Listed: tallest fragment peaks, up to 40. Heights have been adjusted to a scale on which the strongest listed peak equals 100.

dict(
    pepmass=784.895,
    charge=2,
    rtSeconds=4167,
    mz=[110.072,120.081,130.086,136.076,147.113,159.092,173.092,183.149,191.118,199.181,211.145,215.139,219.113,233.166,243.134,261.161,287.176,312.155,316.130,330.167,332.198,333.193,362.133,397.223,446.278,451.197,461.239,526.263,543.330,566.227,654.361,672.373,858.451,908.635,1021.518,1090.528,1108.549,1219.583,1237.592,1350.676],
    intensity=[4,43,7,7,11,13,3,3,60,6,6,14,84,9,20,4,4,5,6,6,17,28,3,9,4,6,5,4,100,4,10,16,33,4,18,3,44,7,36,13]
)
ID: AFIESYWEPLWK 99%
PTMs: none | Elemental formula: C79H105N15O19 | Theoretical neutral mass: 1567.7711 Da | Bonds covered: 10 of 11 | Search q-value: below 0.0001 | Organism: Photorhabdus laumondii | Measured neutral mass: 1567.775 Da
Explained peaks: 147.113 -> y1, 333.193 -> y2, 446.278 -> y3, 543.330 -> y4, 672.373 -> y5, 858.451 -> y6, 1021.518 -> y7, 1108.549 -> y8, 1237.592 -> y9, 1350.676 -> y10, 219.113 -> b2, 332.198 -> b3, 461.239 -> b4, 130.086 -> y1-NH3, 654.361 -> y5-H2O, 1219.583 -> y9-H2O, 191.118 -> a2, 183.149 -> int PL-CO, 211.145 -> int PL, 215.139 -> int IE-CO, 233.166 -> int FI-CO, 243.134 -> int IE, 261.161 -> int FI, 312.155 -> int IES-H2O, 316.130 -> int WE, 330.167 -> int IES, 397.223 -> int PLW, 526.263 -> int WEPL, 566.227 -> int ESYW, 120.081 -> Imm-F, 136.076 -> Imm-Y, 159.092 -> Imm-W

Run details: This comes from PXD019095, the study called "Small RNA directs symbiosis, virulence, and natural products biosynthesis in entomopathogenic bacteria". The material is from Photorhabdus laumondii. The protein sample was treated with trypsin for digestion. Run on Q Exactive.